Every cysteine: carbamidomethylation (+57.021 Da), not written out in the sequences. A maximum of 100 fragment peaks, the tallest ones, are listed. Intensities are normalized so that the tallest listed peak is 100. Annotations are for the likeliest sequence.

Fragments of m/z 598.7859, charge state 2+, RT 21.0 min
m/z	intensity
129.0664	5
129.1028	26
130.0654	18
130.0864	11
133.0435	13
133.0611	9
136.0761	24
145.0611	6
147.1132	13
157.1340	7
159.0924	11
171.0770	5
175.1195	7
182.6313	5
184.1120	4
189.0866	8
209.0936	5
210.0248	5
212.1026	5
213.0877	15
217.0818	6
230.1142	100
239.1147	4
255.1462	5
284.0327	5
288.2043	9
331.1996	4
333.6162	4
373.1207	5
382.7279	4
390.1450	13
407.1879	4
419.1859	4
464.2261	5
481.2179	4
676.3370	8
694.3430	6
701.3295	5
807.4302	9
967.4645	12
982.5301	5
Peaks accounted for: y1 = 133.0611, y2 = 230.1142, y3 = 390.1450, b6 = 694.3430, b7 = 807.4302, b8 = 967.4645, y2-H2O = 212.1026, y2-NH3 = 213.0877, y3-NH3 = 373.1207, b6-H2O = 676.3370, int(TS-H2O) = 171.0770, int(TS) = 189.0866, imm. C(cam) = 133.0435
Possible peptides:
1. KEFTSTICPN	0.85
2. something else	0.15
PTMs: only the fixed ones
Elemental formula: C51H81N13O18S
Backbone bonds with an ion: 4 of 9
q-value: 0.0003
Specificity: one end was not made by the enzyme

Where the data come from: Experimental condition: organism: Plasmodium falciparum; strain: NF54; extract: streptavidin pull-down of biotinylated proteins; method: nanoLC-MS/MS Orbitrap Exploris 480 DDA positive mode. Digestion was done with trypsin. The data were collected using HCD fragmentation.